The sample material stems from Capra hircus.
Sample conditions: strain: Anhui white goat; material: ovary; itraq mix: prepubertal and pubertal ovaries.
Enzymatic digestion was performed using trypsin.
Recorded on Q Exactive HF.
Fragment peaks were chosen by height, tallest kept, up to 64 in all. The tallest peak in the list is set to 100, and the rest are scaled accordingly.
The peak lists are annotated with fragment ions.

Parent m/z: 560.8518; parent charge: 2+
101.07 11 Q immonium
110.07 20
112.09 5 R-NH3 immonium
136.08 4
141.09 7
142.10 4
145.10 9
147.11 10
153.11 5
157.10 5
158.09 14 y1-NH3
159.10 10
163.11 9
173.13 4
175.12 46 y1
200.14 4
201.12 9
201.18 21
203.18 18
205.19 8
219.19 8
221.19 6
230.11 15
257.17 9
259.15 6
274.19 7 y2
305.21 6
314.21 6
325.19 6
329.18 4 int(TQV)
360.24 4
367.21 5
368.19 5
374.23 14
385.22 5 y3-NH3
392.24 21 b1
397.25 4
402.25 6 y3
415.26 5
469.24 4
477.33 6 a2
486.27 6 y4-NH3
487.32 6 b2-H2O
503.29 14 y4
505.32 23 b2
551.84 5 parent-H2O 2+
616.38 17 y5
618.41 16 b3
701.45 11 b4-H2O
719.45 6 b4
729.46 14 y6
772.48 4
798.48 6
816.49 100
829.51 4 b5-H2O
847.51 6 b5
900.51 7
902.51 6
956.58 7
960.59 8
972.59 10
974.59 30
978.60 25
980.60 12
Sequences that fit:
1. [iTRAQ8plex]-SLLTQVR 99%
Mass error: -2.5 ppm
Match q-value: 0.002
Protein match: 2-aminoethanethiol dioxygenase (ADO, A0A8C2PHF3)
Location: 227-233
Residues whose order the peaks leave open: none